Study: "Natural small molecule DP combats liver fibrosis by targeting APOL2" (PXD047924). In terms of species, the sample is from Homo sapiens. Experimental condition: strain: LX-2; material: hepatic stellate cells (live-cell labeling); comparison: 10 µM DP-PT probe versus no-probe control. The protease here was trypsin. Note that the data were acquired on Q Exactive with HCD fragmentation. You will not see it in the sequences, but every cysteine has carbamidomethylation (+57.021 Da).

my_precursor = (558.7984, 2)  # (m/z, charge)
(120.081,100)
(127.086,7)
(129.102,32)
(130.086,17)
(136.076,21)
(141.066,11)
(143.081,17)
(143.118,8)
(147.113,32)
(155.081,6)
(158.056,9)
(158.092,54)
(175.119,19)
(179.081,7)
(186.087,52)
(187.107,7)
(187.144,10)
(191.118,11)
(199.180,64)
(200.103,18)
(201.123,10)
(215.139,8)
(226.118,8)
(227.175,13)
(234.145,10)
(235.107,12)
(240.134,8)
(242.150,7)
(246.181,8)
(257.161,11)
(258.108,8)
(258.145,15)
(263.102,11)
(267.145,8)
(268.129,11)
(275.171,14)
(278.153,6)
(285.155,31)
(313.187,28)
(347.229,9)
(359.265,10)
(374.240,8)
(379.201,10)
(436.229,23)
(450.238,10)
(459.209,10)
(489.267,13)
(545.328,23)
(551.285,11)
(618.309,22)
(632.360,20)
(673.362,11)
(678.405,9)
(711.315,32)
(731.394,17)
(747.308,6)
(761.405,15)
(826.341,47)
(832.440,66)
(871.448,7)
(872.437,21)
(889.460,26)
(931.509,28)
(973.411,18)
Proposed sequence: NAVTIEDVQK
Confidence: 0.99
Also possible: none close
Modifications: none
Molecular formula: C47H81N13O18
Theoretical neutral mass: 1115.5823 Da
Mass error: -0.0 ppm
Share of listed intensity explained: 37%
Measured neutral mass: 1115.582 Da
Peptide ends: one end was not made by the enzyme
Order taken from the database: N1-A2
Peaks accounted for: 129.102 is y1-H2O, 130.086 is y1-NH3, 147.113 is y1, 158.092 is a2, 186.087 is b2, 257.161 is a3, 258.145 is y2-NH3, 267.145 is b3-H2O, 268.129 is b3-NH3, 275.171 is y2, 285.155 is b3, 374.240 is y3, 459.209 is internal TIED, 489.267 is y4, 618.309 is y5, 731.394 is y6, 832.440 is y7, 931.509 is y8